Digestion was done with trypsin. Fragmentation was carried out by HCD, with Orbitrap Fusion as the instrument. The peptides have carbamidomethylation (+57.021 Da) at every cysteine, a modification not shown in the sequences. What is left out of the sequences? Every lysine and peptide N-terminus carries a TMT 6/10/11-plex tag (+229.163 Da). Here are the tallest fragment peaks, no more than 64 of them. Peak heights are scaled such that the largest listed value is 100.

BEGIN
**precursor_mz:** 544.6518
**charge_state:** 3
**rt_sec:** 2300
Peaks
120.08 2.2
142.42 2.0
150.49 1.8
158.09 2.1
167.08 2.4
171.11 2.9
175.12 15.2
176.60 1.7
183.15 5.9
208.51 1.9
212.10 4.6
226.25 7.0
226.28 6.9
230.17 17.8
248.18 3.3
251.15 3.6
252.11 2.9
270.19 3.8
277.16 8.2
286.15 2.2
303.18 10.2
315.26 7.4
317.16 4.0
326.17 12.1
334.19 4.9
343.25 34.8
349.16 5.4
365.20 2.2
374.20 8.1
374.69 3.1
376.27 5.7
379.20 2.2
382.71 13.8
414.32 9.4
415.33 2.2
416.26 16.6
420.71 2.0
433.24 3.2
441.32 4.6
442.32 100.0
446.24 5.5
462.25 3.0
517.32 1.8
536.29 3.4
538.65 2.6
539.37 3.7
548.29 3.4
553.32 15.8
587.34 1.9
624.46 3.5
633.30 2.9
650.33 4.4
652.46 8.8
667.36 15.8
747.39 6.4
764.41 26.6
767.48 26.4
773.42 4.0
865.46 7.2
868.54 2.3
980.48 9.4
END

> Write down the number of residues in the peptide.
Number of residues: 12.

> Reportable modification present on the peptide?
No reportable modification.

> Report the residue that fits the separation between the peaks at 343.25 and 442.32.
Delta = 99.07; match: valine (V) (residue mass 99.07).

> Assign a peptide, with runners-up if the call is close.
1. LVPIDTPNHLQR	high

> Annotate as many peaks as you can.
y1-NH3 at 158.09, y1 at 175.12, internal PN at 212.10, tag ion at 230.17, internal HL at 251.15, internal NH at 252.11, y4 2+ at 277.16, y2-NH3 at 286.15, y2 at 303.18, a1 at 315.26, internal PID at 326.17, y5 2+ at 334.19, b1 at 343.25, internal PNH at 349.16, y9 3+ at 365.20, y6-NH3 2+ at 374.20, y6 2+ at 382.71, a2 at 414.32, y3 at 416.26, y7 2+ at 433.24, b2 at 442.32, internal PNHL at 462.25, y4-NH3 at 536.29, p-H2O 3+ at 538.65, b3 at 539.37, y4 at 553.32, a4 at 624.46, y5-NH3 at 650.33, b4 at 652.46, y5 at 667.36, y6-NH3 at 747.39, y6 at 764.41, b5 at 767.48, y7 at 865.46, b6 at 868.54, y8 at 980.48